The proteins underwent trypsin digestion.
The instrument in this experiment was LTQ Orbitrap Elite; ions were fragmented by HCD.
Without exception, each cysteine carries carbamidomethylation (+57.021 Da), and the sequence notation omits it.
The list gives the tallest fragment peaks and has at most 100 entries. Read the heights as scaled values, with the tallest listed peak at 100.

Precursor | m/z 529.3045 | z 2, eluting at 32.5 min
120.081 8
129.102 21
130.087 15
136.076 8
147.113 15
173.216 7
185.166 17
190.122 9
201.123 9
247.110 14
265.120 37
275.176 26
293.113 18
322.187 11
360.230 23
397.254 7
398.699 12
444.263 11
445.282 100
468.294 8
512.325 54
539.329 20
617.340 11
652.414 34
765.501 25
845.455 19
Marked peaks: 147.113: y1 | 468.294: y4 | 539.329: y5 | 652.414: y6 | 765.501: y7 | 293.113: b2 | 129.102: y1-H2O | 130.087: y1-NH3 | 201.123: y2-NH3 | 265.120: a2 | 322.187: LAH internal | 136.076: imm Y
Likeliest peptide: EYILAHLAK (firm, 99%)
Modifications: none
Elemental formula: C50H80N12O13
Bond coverage: 5 of 8
Residues the ladder does not order: E1-Y2, H6-A8